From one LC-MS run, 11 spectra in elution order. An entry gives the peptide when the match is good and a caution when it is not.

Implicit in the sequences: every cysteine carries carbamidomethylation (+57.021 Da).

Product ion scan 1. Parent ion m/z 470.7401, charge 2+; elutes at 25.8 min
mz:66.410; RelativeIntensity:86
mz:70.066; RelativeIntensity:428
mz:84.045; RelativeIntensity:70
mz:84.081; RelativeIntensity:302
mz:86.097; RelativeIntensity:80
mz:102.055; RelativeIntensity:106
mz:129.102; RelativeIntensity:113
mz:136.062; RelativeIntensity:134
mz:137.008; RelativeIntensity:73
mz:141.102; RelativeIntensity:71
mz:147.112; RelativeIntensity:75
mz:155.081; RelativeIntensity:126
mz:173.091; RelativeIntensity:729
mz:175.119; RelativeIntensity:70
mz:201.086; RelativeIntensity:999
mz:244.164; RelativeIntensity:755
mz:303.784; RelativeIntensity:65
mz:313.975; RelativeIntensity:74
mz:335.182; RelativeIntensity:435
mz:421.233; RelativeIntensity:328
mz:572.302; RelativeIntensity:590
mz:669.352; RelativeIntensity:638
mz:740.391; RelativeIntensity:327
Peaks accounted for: y1 +K (147.112), y6 (572.302), y7 +P (669.352), y7^2+ (335.182), y8 +A (740.391), b2 +AE (201.086), y1-H2O (129.102), a2 (173.091), Imm-P (70.066), Imm-E-H2O (84.045), Imm-K-NH3 (84.081), Imm-E (102.055)
Likeliest peptide: AEAPPAGAEK (90%)

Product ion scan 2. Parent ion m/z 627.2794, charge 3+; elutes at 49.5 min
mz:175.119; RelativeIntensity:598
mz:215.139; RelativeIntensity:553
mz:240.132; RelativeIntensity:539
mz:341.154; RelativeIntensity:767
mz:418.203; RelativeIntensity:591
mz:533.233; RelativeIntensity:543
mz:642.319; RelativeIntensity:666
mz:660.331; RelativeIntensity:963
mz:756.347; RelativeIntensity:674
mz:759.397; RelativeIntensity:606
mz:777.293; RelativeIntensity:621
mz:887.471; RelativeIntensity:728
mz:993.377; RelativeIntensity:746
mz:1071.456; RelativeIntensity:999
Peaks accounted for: y1 +R (175.119), y4 +GEG (418.203), y5 +D (533.233), y7 +DE (777.293), y9 +TD (993.377), b6 (660.331), b7 +V (759.397), b8 +Q (887.471), b6-H2O (642.319), int. IT (215.139)
Likeliest peptide: RITDSSVQTDDEDGEGR (90%)

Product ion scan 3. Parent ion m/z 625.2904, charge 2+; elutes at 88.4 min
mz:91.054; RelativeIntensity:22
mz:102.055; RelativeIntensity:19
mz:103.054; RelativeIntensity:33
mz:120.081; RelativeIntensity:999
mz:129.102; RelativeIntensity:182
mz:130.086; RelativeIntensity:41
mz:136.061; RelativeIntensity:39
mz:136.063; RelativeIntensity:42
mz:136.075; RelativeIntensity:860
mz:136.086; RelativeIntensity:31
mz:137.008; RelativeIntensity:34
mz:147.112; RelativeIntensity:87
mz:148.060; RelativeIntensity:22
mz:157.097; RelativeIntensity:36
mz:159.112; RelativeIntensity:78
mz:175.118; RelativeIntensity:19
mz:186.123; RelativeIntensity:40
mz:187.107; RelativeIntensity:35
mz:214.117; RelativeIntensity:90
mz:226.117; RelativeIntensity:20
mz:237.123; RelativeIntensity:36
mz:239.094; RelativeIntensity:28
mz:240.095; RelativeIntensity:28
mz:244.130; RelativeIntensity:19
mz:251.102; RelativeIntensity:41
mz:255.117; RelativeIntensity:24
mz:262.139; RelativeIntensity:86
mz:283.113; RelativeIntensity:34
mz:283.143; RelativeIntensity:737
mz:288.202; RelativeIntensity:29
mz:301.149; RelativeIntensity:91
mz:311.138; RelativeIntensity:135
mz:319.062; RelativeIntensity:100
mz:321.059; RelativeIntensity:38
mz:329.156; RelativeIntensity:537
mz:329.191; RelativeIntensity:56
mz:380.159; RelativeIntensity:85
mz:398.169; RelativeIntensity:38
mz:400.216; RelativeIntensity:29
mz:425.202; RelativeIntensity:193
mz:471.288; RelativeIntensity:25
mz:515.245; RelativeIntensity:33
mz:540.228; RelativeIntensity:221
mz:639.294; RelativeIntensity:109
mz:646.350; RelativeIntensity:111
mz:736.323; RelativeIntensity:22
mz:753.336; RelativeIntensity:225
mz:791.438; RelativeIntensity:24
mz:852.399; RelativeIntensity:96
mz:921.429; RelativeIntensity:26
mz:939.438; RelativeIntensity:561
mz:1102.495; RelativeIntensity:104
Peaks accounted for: y1 +K (147.112), y2 +D (262.139), y3 +Y (425.202), y4 +D (540.228), y5 +V (639.294), y6 +N (753.336), y7 +V (852.399), y8 +S (939.438), y9 +Y (1102.495), b2 +FY (311.138), b3 +S (398.169), y1-H2O (129.102), y1-NH3 (130.086), y2-H2O (244.130), y8-H2O (921.429), b3-H2O (380.159), a2 (283.143), int. SV-CO (159.112), int. VN-CO (186.123), int. SV (187.107), int. VN (214.117), int. YS (251.102), int. SVN (301.149), int. SVNV (400.216), Imm-F (120.081), Imm-Y (136.075)
Likeliest peptide: FYSVNVDYDK (99%)

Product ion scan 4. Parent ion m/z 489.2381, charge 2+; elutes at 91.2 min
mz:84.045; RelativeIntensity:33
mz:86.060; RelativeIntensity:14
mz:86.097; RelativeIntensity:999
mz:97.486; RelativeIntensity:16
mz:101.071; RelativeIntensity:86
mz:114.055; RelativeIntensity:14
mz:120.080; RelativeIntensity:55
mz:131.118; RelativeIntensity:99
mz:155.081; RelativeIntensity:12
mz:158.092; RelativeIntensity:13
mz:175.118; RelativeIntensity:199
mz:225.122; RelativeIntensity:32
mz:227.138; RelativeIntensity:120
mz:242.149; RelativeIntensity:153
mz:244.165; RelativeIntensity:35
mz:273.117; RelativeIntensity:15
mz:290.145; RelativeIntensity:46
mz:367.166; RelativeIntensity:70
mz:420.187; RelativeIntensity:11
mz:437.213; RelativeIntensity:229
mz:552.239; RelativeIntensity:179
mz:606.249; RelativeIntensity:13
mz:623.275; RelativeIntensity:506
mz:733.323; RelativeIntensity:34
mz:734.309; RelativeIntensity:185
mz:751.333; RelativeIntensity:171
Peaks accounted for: y1 +R (175.118), y2 +D (290.145), y3 +F (437.213), y4 +D (552.239), y5 +A (623.275), y6 +Q (751.333), b1 +(+42.01)-A (114.055), b2 +L (227.138), y1-NH3 (158.092), y2-NH3 (273.117), y3-NH3 (420.187), y5-NH3 (606.249), y6-H2O (733.323), y6-NH3 (734.309), y6-H2O^2+ (367.166), a1 (86.060), int. LQ (242.149), Imm-Q-NH3 (84.045), Imm-L/I (86.097), Imm-Q (101.071), Imm-F (120.080)
Likeliest peptide: (+42.01)-ALQADFDR (99%)

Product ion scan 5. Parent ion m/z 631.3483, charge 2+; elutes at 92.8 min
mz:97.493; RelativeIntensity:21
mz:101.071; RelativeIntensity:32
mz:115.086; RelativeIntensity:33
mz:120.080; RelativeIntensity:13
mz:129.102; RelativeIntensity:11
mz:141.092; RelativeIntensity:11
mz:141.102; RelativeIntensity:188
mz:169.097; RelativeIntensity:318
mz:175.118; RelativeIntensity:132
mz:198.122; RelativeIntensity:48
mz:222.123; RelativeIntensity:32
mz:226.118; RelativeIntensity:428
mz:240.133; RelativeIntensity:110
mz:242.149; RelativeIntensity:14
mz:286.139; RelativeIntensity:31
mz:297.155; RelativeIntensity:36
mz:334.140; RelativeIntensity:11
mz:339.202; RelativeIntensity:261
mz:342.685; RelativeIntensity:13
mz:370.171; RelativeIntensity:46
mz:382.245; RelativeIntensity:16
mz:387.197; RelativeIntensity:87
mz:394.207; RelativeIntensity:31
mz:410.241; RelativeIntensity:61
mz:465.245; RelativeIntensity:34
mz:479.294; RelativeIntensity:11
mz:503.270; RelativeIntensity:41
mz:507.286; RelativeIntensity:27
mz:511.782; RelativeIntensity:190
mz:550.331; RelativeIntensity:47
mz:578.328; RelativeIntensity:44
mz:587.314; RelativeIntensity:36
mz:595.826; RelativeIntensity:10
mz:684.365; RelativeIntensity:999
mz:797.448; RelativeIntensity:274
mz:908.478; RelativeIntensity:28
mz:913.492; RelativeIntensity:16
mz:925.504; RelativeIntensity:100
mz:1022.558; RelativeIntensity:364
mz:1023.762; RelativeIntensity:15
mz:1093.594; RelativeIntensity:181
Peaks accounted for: y1 +R (175.118), y3 +PD (387.197), y5 +SI (587.314), y6 +P (684.365), y6^2+ (342.685), y7 +L (797.448), y8 +Q (925.504), y9 +P (1022.558), y9^2+ (511.782), y10 +A (1093.594), y11^2+ +P (595.826), b2 +AP (169.097), b3 +A (240.133), b5 +PQ (465.245), b6 +L (578.328), y3-NH3 (370.171), y8-NH3 (908.478), y9-NH3^2+ (503.270), b3-H2O (222.123), a2 (141.102), a6 (550.331), int. PQ-CO (198.122), int. PQ (226.118), int. QL (242.149), int. APQ (297.155), int. PQL (339.202), int. PAPQ (394.207), int. APQL (410.241), Imm-Q (101.071)
Likeliest peptide: APAPQLPSIPDR (99%)

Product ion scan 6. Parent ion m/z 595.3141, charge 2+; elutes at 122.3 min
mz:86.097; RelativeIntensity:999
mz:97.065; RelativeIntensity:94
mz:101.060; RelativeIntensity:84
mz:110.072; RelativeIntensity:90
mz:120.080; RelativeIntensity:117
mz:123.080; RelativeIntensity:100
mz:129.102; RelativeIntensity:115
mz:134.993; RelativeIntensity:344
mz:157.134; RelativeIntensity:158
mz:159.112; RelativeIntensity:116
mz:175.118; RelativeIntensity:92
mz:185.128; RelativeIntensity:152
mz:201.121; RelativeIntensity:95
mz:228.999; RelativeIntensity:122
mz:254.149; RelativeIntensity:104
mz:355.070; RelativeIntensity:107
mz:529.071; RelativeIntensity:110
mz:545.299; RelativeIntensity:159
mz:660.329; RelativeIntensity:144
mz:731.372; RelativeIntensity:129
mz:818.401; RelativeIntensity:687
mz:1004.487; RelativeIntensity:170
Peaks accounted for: none made
Likeliest peptide: no confident match

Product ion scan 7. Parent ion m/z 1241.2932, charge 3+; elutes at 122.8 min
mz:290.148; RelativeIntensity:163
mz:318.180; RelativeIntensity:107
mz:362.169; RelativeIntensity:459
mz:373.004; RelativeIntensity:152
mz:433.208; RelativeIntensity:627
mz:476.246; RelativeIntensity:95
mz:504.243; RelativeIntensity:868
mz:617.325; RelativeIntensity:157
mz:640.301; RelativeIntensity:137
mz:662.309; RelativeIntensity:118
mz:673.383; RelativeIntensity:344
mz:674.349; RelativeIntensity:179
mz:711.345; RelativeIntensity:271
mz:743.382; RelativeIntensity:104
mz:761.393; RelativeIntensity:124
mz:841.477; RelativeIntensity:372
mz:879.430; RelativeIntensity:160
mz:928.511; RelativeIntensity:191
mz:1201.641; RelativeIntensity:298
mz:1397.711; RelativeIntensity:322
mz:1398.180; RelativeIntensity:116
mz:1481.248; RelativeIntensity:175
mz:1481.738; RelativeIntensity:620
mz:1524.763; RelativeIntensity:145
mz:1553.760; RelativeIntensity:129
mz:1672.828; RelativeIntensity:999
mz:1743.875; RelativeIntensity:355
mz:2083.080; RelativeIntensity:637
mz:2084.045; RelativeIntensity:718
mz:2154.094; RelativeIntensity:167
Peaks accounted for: y6 (673.383), y8 +PA (841.477), y9 +S (928.511), y12 +SSV (1201.641), y17 (1672.828), y18 +A (1743.875), y21 +PEL (2083.080), y22 +A (2154.094), y32^2+ (1481.248), y33^2+ +S (1524.763), b3 +DVF (362.169), b4 +A (433.208), b5 +A (504.243), b6 +L (617.325), b7 +G (674.349), b8 +S (761.393), b8-H2O (743.382), a5 (476.246), int. FAA (290.148), int. VFA (318.180)
Likeliest peptide: DVFAALGSPAPAAGASGQAPELAPSTADSSVSPAPAKTEK (90%)

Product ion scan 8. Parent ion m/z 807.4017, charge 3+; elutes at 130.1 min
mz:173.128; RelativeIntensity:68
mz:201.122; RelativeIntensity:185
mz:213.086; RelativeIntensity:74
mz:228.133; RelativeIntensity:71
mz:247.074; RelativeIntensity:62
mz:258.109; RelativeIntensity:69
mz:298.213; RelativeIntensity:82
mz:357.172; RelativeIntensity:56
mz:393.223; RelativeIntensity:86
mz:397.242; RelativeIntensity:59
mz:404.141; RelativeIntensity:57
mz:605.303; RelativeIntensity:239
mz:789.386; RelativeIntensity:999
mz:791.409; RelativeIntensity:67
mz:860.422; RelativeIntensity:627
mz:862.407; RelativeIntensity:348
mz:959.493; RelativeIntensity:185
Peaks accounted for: y3 +AFR (393.223), y5 +PD (605.303), y7 +PS (789.386), y8 +A (860.422), y9 +V (959.493), b2 +SL (201.122), a2 (173.128), int. PD (213.086), int. VQ (228.133), int. QE (258.109), int. VQE (357.172), int. NSSD (404.141)
Likeliest peptide: SLVQESLSTNSSDLVAPSPDAFR (90%)

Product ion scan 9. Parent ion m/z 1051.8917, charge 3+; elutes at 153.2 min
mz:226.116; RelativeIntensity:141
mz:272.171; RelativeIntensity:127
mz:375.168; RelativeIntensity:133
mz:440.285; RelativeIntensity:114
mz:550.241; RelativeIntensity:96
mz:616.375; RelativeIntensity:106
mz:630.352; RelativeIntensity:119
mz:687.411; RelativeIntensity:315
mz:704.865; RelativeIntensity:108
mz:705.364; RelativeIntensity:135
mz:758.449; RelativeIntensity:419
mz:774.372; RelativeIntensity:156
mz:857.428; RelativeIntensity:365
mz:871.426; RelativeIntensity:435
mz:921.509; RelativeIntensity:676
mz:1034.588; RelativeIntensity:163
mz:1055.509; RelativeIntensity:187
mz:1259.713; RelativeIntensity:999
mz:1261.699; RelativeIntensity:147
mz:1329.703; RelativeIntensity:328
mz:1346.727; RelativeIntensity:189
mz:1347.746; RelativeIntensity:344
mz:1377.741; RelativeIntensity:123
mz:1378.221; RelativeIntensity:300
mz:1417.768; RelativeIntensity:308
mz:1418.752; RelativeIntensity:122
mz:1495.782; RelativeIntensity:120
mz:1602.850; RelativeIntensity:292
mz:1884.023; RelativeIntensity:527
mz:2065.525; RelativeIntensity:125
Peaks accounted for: none made
Likeliest peptide: not identified
A peptide near this m/z would explain some peaks: TLPSPPPEEAHLPLAGQASPQLYAASLLQR, charge 3, m/z 1051.56; its peaks: y5 (616.375), y6 (687.411), y7 (758.449), y8 (921.509), y11 (1259.713), y15 (1602.850), y18 (1884.023)

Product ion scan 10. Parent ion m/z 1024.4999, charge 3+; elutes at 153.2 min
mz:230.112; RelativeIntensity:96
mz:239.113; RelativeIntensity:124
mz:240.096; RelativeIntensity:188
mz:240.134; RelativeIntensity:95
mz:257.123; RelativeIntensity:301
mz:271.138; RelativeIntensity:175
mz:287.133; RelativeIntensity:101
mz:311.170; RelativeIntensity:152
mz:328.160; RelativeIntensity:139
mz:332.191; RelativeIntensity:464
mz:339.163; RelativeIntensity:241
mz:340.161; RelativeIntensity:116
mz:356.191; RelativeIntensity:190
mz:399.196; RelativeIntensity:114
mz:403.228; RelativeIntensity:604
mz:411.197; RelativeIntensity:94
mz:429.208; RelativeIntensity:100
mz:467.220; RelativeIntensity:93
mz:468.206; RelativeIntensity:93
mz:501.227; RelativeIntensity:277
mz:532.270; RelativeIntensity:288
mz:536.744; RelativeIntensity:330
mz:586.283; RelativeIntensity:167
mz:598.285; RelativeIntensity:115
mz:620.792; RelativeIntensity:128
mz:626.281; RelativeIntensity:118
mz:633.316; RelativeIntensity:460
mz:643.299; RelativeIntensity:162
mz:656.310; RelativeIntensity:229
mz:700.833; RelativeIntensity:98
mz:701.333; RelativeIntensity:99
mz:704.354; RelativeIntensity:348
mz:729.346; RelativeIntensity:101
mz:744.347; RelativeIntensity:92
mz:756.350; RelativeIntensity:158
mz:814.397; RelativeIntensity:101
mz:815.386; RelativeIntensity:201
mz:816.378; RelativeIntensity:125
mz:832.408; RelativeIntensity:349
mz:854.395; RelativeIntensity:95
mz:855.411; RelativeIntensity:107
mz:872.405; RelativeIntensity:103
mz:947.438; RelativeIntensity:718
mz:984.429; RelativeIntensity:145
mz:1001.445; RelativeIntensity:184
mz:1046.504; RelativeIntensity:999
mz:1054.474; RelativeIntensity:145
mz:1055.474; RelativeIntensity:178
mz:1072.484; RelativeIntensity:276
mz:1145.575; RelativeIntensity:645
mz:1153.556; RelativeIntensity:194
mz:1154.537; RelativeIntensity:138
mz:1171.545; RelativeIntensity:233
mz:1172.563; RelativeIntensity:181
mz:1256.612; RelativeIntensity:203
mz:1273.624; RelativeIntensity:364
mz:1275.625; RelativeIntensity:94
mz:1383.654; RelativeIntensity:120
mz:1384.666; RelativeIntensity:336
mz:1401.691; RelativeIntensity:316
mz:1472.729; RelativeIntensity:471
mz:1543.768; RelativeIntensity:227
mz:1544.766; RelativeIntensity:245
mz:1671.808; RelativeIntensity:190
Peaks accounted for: y3 +GQK (332.191), y4 +A (403.228), y5 +E (532.270), y6 +T (633.316), y7 +A (704.354), y8 +Q (832.408), y9 +D (947.438), y10 +V (1046.504), y11 +V (1145.575), y12 +Q (1273.624), y13 +Q (1401.691), y14 +A (1472.729), y15 +A (1543.768), y17 +GA (1671.808), b2 +QQ (257.123), b3 +V (356.191), b6 +EGT (643.299), b7 +T (744.347), b8 +Q (872.405), b9 +E (1001.445), b10 +A (1072.484), b11 +V (1171.545), y8-H2O (814.397), y8-NH3 (815.386), y12-NH3 (1256.612), y13-NH3 (1384.666), b2-H2O (239.113), b2-NH3 (240.096), b3-NH3 (339.163), b4-H2O (467.220), b4-NH3 (468.206), b8-H2O (854.395), b9-NH3 (984.429), b10-H2O (1054.474), b11-NH3 (1154.537), int. TQ (230.112), int. AAQ (271.138), int. SAAG (287.133), int. AQQ (328.160), int. AAQQ (399.196), b10-H2O isotope (1055.474), y15 isotope (1544.766)
Likeliest peptide: QQVEGTTQEAVSAAGAAAQQVVDQATEAGQK (99%)

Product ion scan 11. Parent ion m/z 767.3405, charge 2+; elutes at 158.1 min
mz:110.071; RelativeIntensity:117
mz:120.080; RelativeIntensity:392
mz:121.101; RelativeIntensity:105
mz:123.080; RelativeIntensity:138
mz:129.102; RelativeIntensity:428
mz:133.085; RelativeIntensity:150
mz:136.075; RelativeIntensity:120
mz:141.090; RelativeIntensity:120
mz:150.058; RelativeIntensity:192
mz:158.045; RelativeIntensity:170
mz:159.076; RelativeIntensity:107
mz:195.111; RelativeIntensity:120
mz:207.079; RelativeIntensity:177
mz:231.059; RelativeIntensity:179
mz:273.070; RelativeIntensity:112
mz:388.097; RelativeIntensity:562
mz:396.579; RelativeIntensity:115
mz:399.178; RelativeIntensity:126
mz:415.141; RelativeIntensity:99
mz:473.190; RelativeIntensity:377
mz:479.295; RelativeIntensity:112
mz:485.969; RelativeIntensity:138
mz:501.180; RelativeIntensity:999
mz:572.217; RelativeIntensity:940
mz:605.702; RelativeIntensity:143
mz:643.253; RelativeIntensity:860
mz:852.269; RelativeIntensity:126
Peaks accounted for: none made
Likeliest peptide: unidentified

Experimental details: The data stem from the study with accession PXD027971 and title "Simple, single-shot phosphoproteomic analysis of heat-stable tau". Species listed for the study: Macaca mulatta and Rattus norvegicus. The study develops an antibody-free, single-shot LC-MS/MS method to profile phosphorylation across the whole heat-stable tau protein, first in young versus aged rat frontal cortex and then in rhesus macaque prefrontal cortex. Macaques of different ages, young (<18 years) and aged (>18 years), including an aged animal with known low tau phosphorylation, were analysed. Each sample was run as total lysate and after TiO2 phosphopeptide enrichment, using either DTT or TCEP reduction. Experimental condition: material: dorsolateral prefrontal cortex; time: 7 years of age; age group: young; extract: heat-stable fraction, total lysate (unenriched). The digestion used trypsin. Instrument = Q Exactive.